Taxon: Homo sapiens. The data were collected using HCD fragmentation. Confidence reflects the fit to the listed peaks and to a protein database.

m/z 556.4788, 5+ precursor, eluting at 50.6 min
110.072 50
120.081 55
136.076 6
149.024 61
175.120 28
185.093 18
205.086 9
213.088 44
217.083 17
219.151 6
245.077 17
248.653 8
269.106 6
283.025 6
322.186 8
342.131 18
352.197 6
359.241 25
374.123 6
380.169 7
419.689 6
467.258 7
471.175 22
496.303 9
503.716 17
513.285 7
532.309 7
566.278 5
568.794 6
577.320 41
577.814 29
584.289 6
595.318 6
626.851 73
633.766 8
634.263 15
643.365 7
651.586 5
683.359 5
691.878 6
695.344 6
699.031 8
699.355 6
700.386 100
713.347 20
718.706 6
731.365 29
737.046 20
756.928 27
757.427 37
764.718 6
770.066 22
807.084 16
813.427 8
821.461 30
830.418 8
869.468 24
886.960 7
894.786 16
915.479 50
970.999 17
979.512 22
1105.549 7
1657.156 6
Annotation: 175.120 y1 +R, 359.241 y3 +AL, 496.303 y4 +H, 248.653 y4++, 643.365 y5 +F, 322.186 y5++, 869.468 y7 +PE, 513.285 y8++ +R, 577.320 y9++ +Q, 626.851 y10++ +V, 700.386 y11++ +F, 467.258 y11+++, 756.928 y12++ +L, 821.461 y13++ +E, 886.960 y14++ +M, 915.479 y15++ +G, 979.512 y16++ +Q, 699.031 y17+++ +H, 737.046 y19+++ +GG, 770.066 y20+++ +V, 213.088 b2 +PD, 342.131 b3 +E, 471.175 b4 +E, 503.716 b10++, 633.766 b12++ +ME, 691.878 y11-NH3++, 970.999 y16-NH3++, 185.093 a2, 695.344 p++++, 217.083 DE-CO internal, 245.077 DE internal, 374.123 DEE internal, 380.169 GGHQ internal, 110.072 H immonium, 120.081 F immonium, 757.427 y12++ isotope
Match: PDEEVGGHQGMELFVQRPEFHALR - confident, 99%
Mods: none; Source protein: Aminoacylase-1 (ACY1, Q03154); Neutral mass: 2777.358 Da; Order taken from the database: P1-D2, P18-E19, A22-L23